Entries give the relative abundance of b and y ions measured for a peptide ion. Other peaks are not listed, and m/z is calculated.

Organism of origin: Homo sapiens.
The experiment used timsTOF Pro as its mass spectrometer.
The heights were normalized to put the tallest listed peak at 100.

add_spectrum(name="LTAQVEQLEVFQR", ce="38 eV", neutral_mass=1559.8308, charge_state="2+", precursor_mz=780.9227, Mz=np.array([303.1775, 414.2347, 513.3031, 549.3143, 642.3457, 678.3569, 770.4043, 791.4410, 883.4883, 919.4996, 1012.5309, 1048.5422, 1147.6106, 1275.6692, 1346.7063]), rel=np.array([47, 19, 46, 28, 34, 100, 17, 42, 29, 61, 22, 35, 28, 11, 35]), label=["y2+", "b4+", "b5+", "y4+", "b6+", "y5+", "b7+", "y6+", "b8+", "y7+", "b9+", "y8+", "y9+", "y10+", "y11+"])

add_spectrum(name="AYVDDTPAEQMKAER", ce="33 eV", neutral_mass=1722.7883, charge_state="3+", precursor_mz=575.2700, Mz=np.array([235.1077, 375.1987, 481.7398, 503.2936, 530.2662, 580.7900, 634.3341, 638.3035, 695.8170, 745.3512, 762.3927, 891.4353, 962.4724, 1059.5251, 1160.5729]), rel=np.array([47, 44, 100, 61, 69, 96, 44, 58, 77, 34, 55, 48, 84, 52, 14]), label=["b2+", "y3+", "y8++", "y4+", "y9++", "y10++", "y5+", "y11++", "y12++", "y13++", "y6+", "y7+", "y8+", "y9+", "y10+"])

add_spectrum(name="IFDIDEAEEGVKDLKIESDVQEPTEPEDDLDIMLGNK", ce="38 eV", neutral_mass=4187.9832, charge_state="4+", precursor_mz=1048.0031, Mz=np.array([261.1598, 318.1772, 431.2613, 562.3018, 604.2977, 680.3267, 733.3403, 744.8480, 790.4128, 843.8982, 903.4968, 908.4195, 1123.0125, 1187.5867, 1218.5525, 1244.0758, 1252.1079, 1262.5933, 1359.6461, 1415.6794]), rel=np.array([88, 44, 100, 29, 32, 81, 61, 39, 95, 85, 56, 88, 45, 60, 22, 6, 69, 21, 14, 71]), label=["b2+", "y3+", "y4+", "y5+", "b5+", "y12++", "b6+", "y13++", "y7+", "y15++", "y8+", "y16++", "y20++", "b21++", "b11+", "y22++", "b22++", "y11+", "y12+", "b25++"])

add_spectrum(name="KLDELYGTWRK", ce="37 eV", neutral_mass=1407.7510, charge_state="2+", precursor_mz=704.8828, Mz=np.array([242.1863, 303.2139, 357.2133, 486.2558, 599.3399, 647.3624, 762.4033, 810.4257, 819.4247, 920.4724, 923.5098, 1052.5524, 1167.5793, 1280.6633]), rel=np.array([35, 44, 35, 46, 13, 18, 43, 100, 32, 28, 79, 36, 54, 37]), label=["b2+", "y2+", "b3+", "b4+", "b5+", "y5+", "b6+", "y6+", "b7+", "b8+", "y7+", "y8+", "y9+", "y10+"])

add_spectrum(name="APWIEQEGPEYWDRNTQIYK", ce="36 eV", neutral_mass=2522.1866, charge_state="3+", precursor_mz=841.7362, Mz=np.array([310.1761, 355.1765, 423.2602, 597.3031, 612.3120, 693.8437, 725.3617, 806.8914, 835.4021, 899.9234, 963.9527, 1028.4740, 1085.0160, 1107.5161, 1178.0557]), rel=np.array([75, 34, 69, 7, 76, 76, 17, 85, 67, 100, 64, 40, 33, 39, 56]), label=["y2+", "b3+", "y3+", "b5+", "y9++", "y10++", "b6+", "y12++", "y13++", "y14++", "y15++", "y16++", "y17++", "b18++", "y18++"])

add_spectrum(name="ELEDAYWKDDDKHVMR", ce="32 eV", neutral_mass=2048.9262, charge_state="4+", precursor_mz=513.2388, Mz=np.array([271.6470, 306.1594, 393.2080, 405.2278, 508.2349, 542.2867, 572.2824, 665.3221, 670.3817, 785.4087, 900.4356, 1015.4626, 1143.5575]), rel=np.array([56, 60, 100, 35, 38, 92, 43, 22, 92, 35, 32, 22, 38]), label=["y4++", "y2+", "y6++", "y3+", "y8++", "y4+", "y9++", "y10++", "y5+", "y6+", "y7+", "y8+", "y9+"])

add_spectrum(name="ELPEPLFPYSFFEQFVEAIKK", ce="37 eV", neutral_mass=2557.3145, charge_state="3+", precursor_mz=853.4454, Mz=np.array([469.2293, 588.3715, 619.8426, 687.4399, 693.3768, 826.4345, 834.5084, 866.9509, 940.4851, 962.5670, 997.0271, 1045.5535, 1110.0748, 1158.6012, 1206.6117, 1238.6780]), rel=np.array([26, 51, 56, 35, 35, 58, 77, 36, 100, 31, 50, 48, 34, 66, 6, 33]), label=["b4+", "y5+", "y10++", "y6+", "y11++", "b7+", "y7+", "y14++", "y15++", "y8+", "y16++", "y17++", "y18++", "y19++", "b20++", "y10+"])

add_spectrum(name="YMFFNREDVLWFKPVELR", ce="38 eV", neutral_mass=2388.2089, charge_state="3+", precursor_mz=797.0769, Mz=np.array([288.2030, 516.3140, 537.8083, 552.2344, 589.2479, 601.7686, 613.3668, 643.8846, 658.3106, 701.3981, 741.4617, 888.5302, 900.9914, 974.5256, 988.4346, 1048.0598, 1074.6095, 1103.4615, 1187.6935, 1202.5299, 1315.6140]), rel=np.array([34, 65, 86, 45, 39, 83, 35, 52, 59, 33, 45, 100, 44, 41, 52, 32, 19, 20, 32, 17, 51]), label=["y2+", "y4+", "y8++", "b8++", "b4+", "b9++", "y5+", "y10++", "b10++", "y11++", "y6+", "y7+", "y14++", "y15++", "b7+", "y16++", "y8+", "b8+", "y9+", "b9+", "b10+"])

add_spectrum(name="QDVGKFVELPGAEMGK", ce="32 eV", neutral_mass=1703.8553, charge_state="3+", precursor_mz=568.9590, Mz=np.array([335.1747, 345.1680, 528.2776, 592.2759, 675.3461, 689.3287, 788.9056, 802.4128, 903.4570, 1016.5411]), rel=np.array([74, 59, 40, 64, 43, 100, 65, 38, 33, 46]), label=["y3+", "y7++", "b5+", "y6+", "b6+", "y7+", "y15++", "y8+", "b8+", "b9+"])

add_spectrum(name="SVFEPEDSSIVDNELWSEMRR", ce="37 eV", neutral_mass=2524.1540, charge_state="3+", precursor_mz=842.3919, Mz=np.array([462.2606, 463.2187, 560.2715, 610.7957, 668.3091, 689.3141, 717.8433, 804.3410, 861.4174, 977.4985, 983.4521, 1031.9785, 1096.4999, 1170.0341, 1219.5682]), rel=np.array([21, 43, 28, 56, 43, 83, 92, 24, 75, 45, 58, 100, 49, 55, 43]), label=["y3+", "b4+", "b5+", "y9++", "y10++", "b6+", "y11++", "b7+", "y14++", "y7+", "y16++", "y17++", "y18++", "y19++", "y20++"])